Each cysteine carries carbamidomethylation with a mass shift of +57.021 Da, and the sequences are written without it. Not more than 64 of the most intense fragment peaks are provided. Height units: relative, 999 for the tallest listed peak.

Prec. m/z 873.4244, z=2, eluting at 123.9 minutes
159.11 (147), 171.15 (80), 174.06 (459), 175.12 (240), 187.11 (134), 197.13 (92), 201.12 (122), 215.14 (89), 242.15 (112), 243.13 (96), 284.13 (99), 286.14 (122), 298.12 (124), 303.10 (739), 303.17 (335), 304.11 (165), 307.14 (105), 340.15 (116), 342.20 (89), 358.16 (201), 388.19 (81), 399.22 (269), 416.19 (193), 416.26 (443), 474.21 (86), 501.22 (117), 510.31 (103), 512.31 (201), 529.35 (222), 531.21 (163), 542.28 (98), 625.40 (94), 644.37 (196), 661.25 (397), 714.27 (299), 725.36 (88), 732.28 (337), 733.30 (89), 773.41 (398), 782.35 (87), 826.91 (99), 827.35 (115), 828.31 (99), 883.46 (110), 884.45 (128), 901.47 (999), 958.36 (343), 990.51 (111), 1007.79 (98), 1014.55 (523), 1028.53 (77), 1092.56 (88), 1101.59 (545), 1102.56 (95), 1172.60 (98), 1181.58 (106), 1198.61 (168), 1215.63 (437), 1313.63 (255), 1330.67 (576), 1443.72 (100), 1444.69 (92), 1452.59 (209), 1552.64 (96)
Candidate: [Acetyl]-MELDNSIQEDILQR
How sure: very strong, 99%
Mods: acetylation on the N-terminus
Molecular formula: C72H120N20O28S
Calculated monoisotopic mass: 1744.8302 Da
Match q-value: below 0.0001
Protein match: Golgin subfamily B member 1 isoform X11 (Golgb1, A0A9J7JGC2)
Residues: 35-48
Organism: Cricetulus griseus
Measured neutral mass: 1744.834 Da
Residues whose order the peaks leave open: none
What each peak is:
174.06 b(1)
175.12 y(1)
201.12 internal-SI
215.14 internal-EL-28
242.15 internal-IQ
243.13 internal-EL
303.10 b(2)
303.17 y(2)
340.15 internal-ELD-18
342.20 internal-DIL
358.16 internal-ELD
388.19 a(3)
416.19 b(3)
416.26 y(3)
529.35 y(4)
531.21 b(4)
644.37 y(5)
714.27 b(6)-18
732.28 b(6)
773.41 y(6)
827.35 b(7)-18
883.46 y(7)-18
884.45 y(7)-17
901.47 y(7)
1014.55 y(8)
1101.59 y(9)
1198.61 y(10)-17
1215.63 y(10)
1313.63 y(11)-17
1330.67 y(11)
1443.72 y(12)

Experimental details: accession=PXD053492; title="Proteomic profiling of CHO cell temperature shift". Sampled organism(s): Cricetulus griseus. Conditions of this sample: strain: CHO-K1 (monoclonal antibody producing); material: cells; medium: SFM-II; treatment: 37 °C (no shift). Protease for the digest: trypsin. Peptides were fragmented with HCD and the spectra were recorded on Orbitrap Eclipse.